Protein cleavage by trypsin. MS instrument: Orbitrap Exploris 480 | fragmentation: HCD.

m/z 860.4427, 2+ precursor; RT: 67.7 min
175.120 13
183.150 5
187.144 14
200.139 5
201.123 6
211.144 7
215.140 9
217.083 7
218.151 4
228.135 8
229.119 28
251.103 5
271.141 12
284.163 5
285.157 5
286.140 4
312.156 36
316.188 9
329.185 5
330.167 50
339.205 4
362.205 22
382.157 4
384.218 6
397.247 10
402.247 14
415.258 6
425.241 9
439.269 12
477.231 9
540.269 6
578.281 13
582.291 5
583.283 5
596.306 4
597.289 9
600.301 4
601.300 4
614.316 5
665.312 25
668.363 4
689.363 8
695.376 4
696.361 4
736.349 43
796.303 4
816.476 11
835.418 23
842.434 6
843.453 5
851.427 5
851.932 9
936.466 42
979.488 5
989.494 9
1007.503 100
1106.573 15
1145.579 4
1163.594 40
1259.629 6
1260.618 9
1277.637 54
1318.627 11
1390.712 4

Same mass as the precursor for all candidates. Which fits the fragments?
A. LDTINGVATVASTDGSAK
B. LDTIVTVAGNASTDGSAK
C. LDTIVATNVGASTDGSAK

The answer is LDTINGVATVASTDGSAK, option A. Count of matched b and y ions: 16 for A, 10 for B and 10 for C.

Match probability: 99%
Peak identities: 187.144 internal TI-CO, 200.139 y2-H2O, 201.123 a2, 215.140 internal TI, 217.083 internal DT, 218.151 y2, 228.135 internal IN, 229.119 b2, 271.141 internal NGV, 285.157 internal ING, 312.156 b3-H2O, 329.185 internal TIN, 330.167 b3, 362.205 y4, 425.241 b4-H2O, 477.231 y5, 540.269 b5-NH3, 578.281 y6, 596.306 b6-H2O, 597.289 b6-NH3, 614.316 b6, 665.312 y7, 695.376 b7-H2O, 696.361 b7-NH3, 736.349 y8, 835.418 y9, 851.932 precursor-NH3^2+, 936.466 y10, 989.494 y11-H2O, 1007.503 y11, 1106.573 y12, 1145.579 y13-H2O, 1163.594 y13, 1259.629 y14-H2O, 1260.618 y14-NH3, 1277.637 y14, 1390.712 y15